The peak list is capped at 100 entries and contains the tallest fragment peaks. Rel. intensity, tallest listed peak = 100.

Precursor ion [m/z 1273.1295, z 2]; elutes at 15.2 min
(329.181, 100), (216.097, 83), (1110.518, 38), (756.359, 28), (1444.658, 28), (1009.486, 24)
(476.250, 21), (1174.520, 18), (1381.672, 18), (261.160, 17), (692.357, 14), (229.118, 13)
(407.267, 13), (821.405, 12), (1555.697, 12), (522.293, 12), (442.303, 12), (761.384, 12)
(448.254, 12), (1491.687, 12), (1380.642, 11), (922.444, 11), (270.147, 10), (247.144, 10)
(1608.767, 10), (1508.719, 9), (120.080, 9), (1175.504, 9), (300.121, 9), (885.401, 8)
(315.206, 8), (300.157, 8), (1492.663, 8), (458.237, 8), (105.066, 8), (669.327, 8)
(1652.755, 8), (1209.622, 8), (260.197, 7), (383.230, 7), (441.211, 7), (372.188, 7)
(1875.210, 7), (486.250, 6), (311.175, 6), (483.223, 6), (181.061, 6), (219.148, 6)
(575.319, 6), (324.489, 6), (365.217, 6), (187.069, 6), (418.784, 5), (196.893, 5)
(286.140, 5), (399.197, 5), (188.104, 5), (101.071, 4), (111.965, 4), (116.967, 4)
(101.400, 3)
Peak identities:
y2 260.197
y3 407.267
y4 522.293
y5 669.327
y6 756.359
y7 885.401
y10 1174.520
y13 1444.658
b2 216.097
b3 329.181
b4 476.250
b5 575.319
b7 761.384
y6-CH4SO 692.357
y7-CH4SO 821.405
y9-CH4SO 1009.486
y14-CH4SO 1508.719
y14-NH3 1555.697
b3-H2O 311.175
b4-H2O 458.237
a2 188.104
a4 448.254
int EG 187.069
int FV-CO 219.148
int VE 229.118
int FV 247.144
int LF 261.160
int VEG 286.140
int EGL 300.157
int GNVT 372.188
int VQGN 399.197
imm(Q) 101.071
imm(F) 120.080
Suggested sequence: SQLFVEGLVQGNVTSTESM[Oxidation]DFLK
Confidence in the match: 0.99
Chemical formula: C111H177N27O39S
Mass error: +1.1 ppm
Intensity explained: 68%
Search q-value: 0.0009
Order taken from the database: S1-Q2, E6-G7, L8-Q10, G11-V13, T14-T16, L22-K23

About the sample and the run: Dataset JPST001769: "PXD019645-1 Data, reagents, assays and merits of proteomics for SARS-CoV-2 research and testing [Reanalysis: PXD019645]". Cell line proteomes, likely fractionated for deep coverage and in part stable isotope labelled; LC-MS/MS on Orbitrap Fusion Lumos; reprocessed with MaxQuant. Proteins were proteolysed with trypsin. The mass spectrometer used for acquisition was Orbitrap Fusion Lumos.